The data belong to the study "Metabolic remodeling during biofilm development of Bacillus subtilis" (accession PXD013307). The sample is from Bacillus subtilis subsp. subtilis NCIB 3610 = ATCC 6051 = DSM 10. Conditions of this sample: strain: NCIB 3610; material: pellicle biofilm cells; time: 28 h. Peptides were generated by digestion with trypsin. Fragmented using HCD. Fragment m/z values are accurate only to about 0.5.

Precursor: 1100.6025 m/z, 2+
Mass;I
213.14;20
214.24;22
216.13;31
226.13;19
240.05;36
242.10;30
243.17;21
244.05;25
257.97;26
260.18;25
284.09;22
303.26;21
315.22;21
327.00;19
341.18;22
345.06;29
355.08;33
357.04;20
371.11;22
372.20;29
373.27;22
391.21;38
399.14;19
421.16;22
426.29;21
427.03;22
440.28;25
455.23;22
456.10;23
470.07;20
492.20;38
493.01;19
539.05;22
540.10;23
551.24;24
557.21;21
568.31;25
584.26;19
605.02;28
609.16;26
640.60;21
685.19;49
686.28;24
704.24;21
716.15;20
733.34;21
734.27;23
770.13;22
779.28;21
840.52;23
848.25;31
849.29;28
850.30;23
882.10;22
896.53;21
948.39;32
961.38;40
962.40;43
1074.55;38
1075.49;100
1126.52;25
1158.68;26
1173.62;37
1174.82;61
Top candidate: AIEQNETLQVLLDQLTMLK 99%
Modified residues: none
Elemental formula: C96H166N24O32S
Theoretical neutral mass: 2199.1821 Da
Share of listed intensity explained: 24%
Bonds covered: 9 of 18
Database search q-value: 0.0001
Observed mass: 2199.190 Da
Residues the ladder does not order: A1-E6, T7-Q9, Q14-L15, L18-K19
Matched peaks: 685.19 [b6], 961.38 [y8], 492.20 [y4], 1074.55 [y9], 391.21 [y3], 1173.62 [y10], 848.25 [y7], 242.10 [y2-18], 260.18 [y2], 1126.52 [b10], 686.28 [b6 13C], 539.05 [b5-17], 733.34 [y6]